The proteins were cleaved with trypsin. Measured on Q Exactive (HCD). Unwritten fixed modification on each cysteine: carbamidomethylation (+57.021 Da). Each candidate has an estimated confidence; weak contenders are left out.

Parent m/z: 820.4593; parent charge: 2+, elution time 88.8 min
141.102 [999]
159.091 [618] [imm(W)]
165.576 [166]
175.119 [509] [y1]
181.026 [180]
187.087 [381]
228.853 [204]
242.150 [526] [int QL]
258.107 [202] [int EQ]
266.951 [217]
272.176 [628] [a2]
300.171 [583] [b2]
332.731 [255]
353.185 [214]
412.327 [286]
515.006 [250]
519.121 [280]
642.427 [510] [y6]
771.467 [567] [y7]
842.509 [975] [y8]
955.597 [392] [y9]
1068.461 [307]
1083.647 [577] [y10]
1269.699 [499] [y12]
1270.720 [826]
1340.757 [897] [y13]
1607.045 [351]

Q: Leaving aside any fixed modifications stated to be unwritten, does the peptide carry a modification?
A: No, none to report.

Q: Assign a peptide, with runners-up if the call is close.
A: {"LWAGEQLAELGAILR": 0.99}